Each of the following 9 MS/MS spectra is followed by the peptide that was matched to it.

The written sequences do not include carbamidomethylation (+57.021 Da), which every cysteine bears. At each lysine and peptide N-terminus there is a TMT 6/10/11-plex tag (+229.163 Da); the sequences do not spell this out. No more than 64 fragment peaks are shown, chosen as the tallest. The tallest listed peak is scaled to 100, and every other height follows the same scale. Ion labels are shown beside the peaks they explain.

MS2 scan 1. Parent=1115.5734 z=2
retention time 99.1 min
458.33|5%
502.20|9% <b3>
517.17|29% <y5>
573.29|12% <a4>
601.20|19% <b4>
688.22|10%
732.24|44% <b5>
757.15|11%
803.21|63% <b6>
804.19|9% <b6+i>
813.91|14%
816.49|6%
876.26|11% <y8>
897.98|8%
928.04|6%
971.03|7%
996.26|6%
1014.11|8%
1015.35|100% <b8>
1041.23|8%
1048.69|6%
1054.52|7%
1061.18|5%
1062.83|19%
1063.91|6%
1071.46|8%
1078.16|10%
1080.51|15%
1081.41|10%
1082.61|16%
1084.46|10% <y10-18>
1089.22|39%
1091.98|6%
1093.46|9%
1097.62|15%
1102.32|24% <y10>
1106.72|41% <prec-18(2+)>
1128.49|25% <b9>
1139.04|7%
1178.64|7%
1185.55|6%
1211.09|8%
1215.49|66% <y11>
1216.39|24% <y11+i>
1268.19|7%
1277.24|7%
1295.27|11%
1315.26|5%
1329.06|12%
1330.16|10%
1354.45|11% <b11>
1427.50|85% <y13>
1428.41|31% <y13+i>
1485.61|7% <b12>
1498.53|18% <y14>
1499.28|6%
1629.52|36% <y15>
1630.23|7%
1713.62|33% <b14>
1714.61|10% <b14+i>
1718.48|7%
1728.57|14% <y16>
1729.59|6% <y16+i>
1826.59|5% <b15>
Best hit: NGTVMAPDLPEMLDLAGTR
Confidence in the match: very strong
Lower-ranked matches: none
Precursor error: -0.6 ppm
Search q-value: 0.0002
Organism: Mus musculus

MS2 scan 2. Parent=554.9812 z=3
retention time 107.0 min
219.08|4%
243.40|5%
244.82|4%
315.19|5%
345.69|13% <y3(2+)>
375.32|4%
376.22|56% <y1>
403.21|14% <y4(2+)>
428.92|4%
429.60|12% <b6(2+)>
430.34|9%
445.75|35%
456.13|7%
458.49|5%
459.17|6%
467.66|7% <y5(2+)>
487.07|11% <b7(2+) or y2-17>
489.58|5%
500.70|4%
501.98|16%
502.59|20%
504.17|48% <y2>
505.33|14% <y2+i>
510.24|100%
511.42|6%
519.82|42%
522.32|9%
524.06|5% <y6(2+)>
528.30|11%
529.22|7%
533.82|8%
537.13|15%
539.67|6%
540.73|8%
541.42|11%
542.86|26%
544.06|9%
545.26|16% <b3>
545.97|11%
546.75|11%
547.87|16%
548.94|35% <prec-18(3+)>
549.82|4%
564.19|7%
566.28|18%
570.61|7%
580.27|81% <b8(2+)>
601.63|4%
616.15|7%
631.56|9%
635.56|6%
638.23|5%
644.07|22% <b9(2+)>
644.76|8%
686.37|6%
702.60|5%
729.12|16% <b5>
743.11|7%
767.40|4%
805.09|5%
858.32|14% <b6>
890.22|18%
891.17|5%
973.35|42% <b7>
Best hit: AMLAIEDWQK
Confidence in the match: very strong
Lower-ranked matches: none
Precursor error: +0.1 ppm
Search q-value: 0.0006
Organism: Mus musculus

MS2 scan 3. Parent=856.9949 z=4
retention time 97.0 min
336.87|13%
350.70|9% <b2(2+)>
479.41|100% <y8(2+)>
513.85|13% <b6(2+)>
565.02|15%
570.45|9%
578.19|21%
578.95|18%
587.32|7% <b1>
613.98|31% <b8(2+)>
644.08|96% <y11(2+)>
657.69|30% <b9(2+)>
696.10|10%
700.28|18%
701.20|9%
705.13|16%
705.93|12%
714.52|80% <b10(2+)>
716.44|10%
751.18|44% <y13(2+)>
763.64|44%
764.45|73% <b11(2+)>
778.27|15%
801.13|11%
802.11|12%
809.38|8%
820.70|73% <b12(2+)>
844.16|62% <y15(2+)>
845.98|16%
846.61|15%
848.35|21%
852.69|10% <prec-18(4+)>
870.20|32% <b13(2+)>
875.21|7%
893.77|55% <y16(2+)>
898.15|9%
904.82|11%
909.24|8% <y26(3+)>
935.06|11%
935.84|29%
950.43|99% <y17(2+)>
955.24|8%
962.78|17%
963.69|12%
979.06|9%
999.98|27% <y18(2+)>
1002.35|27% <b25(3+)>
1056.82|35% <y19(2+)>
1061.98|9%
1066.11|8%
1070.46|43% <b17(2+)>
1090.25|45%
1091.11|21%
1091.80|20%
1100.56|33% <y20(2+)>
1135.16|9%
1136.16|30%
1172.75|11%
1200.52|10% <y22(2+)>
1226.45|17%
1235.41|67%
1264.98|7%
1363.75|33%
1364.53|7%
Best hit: KIPTGAEASNVLVGEVDTLDRPIVAFVR
Confidence in the match: very strong
Lower-ranked matches: none
Precursor error: +0.3 ppm
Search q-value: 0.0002
Organism: Mus musculus

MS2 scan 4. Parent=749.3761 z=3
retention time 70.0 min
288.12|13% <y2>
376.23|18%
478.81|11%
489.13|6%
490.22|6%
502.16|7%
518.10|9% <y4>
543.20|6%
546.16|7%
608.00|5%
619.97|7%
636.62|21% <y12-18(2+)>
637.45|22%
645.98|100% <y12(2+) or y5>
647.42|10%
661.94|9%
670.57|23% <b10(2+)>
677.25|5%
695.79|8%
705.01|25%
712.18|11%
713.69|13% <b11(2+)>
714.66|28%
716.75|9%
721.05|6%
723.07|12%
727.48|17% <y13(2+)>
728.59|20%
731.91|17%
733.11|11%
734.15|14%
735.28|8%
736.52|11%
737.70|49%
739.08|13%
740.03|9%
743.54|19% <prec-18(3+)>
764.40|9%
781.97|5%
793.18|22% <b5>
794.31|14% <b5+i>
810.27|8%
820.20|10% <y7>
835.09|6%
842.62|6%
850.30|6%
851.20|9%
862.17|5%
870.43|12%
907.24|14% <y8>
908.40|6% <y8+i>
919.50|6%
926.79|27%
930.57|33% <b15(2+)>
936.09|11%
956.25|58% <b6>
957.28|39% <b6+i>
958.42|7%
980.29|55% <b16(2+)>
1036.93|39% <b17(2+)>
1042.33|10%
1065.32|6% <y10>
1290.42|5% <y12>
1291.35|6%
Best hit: TPSFMYPQGTSSSQMVLR
Confidence in the match: very strong
Lower-ranked matches: none
Precursor error: -0.4 ppm
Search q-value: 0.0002
Organism: Mus musculus

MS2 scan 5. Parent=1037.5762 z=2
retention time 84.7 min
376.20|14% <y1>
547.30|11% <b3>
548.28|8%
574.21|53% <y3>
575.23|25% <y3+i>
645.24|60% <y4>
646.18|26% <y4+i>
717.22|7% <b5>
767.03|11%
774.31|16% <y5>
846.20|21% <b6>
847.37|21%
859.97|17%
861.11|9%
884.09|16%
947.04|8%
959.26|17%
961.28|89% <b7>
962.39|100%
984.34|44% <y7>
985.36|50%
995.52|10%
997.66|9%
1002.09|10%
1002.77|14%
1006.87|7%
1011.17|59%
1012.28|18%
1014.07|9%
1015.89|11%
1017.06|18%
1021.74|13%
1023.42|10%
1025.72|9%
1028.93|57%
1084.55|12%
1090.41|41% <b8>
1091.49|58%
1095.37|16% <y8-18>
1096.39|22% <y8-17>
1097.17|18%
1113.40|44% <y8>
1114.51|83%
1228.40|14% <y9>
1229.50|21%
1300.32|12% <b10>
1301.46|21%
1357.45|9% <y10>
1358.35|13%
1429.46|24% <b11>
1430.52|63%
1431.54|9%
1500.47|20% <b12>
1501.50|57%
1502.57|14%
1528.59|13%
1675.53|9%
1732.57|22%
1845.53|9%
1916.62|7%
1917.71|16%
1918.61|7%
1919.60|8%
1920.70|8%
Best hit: LGFGLEDEPLEAPTK
Confidence in the match: very strong
Lower-ranked matches: none
Precursor error: -1.0 ppm
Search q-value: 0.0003
Organism: Mus musculus

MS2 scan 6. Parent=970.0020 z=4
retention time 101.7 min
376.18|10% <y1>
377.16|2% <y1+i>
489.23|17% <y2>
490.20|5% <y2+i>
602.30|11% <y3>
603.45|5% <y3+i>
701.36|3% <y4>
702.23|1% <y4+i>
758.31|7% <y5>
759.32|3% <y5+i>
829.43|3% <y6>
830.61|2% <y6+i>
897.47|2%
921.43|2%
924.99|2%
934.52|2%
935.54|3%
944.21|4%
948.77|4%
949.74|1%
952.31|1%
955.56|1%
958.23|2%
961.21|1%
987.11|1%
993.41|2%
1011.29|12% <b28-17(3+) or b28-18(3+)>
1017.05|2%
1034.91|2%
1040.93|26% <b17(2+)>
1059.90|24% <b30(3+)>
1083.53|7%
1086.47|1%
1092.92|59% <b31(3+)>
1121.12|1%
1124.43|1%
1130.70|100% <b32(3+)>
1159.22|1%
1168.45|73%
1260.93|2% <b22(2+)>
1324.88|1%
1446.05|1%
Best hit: HTEVLPAEEENDSLGTESSHGAGALESAAGVLIK
Confidence in the match: strong
Lower-ranked matches: none
Precursor error: -0.1 ppm
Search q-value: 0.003
Organism: Mus musculus

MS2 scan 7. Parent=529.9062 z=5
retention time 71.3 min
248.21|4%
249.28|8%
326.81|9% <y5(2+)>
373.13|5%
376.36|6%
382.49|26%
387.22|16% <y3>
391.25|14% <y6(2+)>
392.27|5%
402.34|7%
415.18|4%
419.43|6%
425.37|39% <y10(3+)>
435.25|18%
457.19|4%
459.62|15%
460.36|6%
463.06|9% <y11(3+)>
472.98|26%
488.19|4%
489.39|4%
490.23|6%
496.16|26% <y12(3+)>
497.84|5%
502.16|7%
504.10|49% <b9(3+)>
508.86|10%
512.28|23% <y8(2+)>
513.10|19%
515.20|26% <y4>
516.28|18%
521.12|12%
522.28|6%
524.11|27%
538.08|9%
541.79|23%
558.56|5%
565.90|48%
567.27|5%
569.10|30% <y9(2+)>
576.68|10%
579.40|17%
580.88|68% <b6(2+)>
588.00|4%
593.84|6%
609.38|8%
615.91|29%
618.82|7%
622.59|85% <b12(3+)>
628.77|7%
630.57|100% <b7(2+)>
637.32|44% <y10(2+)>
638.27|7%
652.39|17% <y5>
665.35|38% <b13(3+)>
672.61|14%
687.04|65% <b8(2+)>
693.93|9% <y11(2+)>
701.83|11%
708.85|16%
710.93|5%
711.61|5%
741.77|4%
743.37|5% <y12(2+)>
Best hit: TKDDLEVIHLIEEHQLVR
Confidence in the match: very strong
Lower-ranked matches: none
Precursor error: -0.3 ppm
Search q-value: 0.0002
Organism: Mus musculus

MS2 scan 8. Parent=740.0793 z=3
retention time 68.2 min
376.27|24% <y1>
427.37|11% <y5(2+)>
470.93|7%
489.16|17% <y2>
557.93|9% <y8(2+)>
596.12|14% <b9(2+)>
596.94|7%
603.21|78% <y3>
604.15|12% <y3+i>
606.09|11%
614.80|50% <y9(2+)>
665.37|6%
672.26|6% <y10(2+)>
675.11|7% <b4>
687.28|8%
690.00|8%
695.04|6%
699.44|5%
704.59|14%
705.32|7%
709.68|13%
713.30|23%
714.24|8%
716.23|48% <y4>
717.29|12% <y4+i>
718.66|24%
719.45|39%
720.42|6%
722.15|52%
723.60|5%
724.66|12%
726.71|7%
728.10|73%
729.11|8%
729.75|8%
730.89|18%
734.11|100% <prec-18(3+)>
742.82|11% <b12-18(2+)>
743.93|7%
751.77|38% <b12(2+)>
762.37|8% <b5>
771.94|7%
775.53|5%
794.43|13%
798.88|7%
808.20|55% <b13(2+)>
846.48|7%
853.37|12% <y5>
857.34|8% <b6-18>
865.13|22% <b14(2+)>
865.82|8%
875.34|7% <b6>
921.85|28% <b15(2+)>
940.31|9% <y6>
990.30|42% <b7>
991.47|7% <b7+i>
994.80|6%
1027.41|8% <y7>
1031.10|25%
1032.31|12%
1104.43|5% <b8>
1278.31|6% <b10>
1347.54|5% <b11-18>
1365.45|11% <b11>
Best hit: ALNFSLDNSSSHLNLK
Confidence in the match: very strong
Lower-ranked matches: none
Precursor error: +0.1 ppm
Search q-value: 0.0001
Organism: Mus musculus

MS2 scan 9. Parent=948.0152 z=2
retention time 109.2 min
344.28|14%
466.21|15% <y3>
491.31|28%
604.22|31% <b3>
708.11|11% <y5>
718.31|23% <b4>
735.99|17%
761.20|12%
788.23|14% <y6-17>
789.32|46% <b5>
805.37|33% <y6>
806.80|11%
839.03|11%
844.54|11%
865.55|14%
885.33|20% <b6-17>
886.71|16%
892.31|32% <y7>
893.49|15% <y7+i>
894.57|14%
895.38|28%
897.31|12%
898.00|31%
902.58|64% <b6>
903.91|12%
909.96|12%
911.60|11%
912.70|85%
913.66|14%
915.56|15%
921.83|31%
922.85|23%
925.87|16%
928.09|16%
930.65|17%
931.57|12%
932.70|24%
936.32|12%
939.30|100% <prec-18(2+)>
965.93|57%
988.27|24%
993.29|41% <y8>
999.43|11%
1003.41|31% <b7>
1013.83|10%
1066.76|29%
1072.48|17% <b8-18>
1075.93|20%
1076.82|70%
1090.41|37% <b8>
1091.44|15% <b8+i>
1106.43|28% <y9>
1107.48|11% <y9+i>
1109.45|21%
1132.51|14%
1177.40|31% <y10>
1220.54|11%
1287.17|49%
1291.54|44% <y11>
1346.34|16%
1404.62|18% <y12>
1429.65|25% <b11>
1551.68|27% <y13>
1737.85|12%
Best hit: NFLNALTSPIEYQR
Confidence in the match: very strong
Lower-ranked matches: none
Precursor error: +0.4 ppm
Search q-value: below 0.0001
Organism: Mus musculus

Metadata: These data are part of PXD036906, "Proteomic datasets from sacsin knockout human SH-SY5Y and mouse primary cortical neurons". Sample from Mus musculus. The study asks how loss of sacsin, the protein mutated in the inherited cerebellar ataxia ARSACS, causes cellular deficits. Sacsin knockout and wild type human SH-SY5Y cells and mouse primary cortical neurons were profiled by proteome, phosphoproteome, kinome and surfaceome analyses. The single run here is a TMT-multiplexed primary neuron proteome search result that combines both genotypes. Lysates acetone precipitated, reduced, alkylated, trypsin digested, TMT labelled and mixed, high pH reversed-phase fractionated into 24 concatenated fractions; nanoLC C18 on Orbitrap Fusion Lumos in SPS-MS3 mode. The digest was prepared with trypsin. How were the ions fragmented? By CID. Fragment tolerance: 0.5 m/z.